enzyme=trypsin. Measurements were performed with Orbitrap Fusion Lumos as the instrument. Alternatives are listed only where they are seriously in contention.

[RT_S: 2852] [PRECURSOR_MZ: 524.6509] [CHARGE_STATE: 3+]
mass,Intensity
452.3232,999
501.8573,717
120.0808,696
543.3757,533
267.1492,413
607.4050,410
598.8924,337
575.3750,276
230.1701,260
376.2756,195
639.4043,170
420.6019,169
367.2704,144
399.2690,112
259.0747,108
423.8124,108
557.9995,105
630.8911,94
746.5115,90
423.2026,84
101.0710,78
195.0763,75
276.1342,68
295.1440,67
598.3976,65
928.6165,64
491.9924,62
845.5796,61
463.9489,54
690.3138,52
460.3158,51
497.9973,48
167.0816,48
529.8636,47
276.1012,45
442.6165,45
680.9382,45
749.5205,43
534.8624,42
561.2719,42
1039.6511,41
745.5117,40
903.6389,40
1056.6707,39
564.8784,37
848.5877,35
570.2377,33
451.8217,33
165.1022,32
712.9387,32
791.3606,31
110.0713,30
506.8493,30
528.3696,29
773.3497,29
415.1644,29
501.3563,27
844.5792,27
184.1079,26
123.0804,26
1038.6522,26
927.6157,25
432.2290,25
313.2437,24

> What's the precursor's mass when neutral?
1570.931 Da, where the mass equals 3 times (m/z − 1.00728).

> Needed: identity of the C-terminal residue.
Lysine [K].

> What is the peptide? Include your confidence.
FFQM(+15.99)VGLK(+229.16)K(+229.16)
Match confidence: 0.99
Lower-ranked matches: -

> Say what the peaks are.
452.3232,y4^2
501.8573,y5^2
120.0808,imm F
543.3757,y6-CH4SO^2
267.1492,a2
607.4050,y7-CH4SO^2
575.3750,y6^2
230.1701,whole tag
376.2756,y1
639.4043,y7^2
367.2704,y2^2
423.8124,y3^2
630.8911,y7-NH3^2
423.2026,b3
101.0710,imm Q
276.1342,FQ internal
295.1440,b2
276.1012,QM(+15.99) internal
680.9382,y8-CH4SO^2
903.6389,y4
570.2377,b4
712.9387,y8^2
528.3696,GLK(+229.16) internal